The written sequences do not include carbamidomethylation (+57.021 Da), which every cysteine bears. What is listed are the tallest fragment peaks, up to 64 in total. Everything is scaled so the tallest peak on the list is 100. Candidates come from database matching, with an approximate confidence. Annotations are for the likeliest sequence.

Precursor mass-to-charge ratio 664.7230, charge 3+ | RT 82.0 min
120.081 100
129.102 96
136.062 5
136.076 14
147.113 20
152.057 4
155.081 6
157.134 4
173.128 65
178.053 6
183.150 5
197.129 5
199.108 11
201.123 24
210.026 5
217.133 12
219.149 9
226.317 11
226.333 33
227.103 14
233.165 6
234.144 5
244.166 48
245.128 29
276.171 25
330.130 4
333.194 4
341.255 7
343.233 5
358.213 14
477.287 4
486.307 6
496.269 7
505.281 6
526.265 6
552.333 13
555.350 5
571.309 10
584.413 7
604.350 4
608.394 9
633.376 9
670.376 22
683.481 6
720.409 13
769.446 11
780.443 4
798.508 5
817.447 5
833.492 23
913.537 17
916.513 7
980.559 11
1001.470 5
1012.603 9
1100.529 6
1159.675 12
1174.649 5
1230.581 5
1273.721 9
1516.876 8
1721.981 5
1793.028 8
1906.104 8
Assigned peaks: 120.081 is Imm-F | 129.102 is y1-18 | 147.113 is y1 | 173.128 is a2 | 197.129 is internal-VP | 201.123 is b2 | 217.133 is internal-PF-28 | 244.166 is y2 | 245.128 is internal-PF | 276.171 is internal-FK | 330.130 is internal-VDD | 341.255 is internal-VKL | 343.233 is y3 | 358.213 is internal-PFI | 486.307 is internal-IFKP | 505.281 is internal-PFIF | 584.413 is y5 | 604.350 is internal-PFIFV | 683.481 is y6 | 720.409 is b6 | 798.508 is y7 | 833.492 is b7 | 913.537 is y8 | 980.559 is b8 | 1012.603 is y9 | 1159.675 is y10 | 1516.876 is y13
What it could be:
#1 SIFKPFIFVDDVKLVPK | secure
PTMs: none | Elemental formula: C99H154N20O23 | Calculated mass: 1991.1496 Da | Mass error: -1.2 ppm | Matched intensity: 66% | Protein: Secernin-1 (Scrn1, Q6AY84) | Residues: 303-319 | Measured neutral mass: 1991.147 Da | Stretches of unproven order: S1-I2, F3-K4, P5-F6, K13-L14

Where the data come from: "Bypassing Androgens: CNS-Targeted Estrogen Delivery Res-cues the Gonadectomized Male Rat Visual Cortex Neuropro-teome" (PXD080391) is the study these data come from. Taxon: Rattus norvegicus. Sample details: strain: Brown Norway; material: visual cortex. Proteins were subjected to digestion with trypsin. MS used: Orbitrap Exploris 480.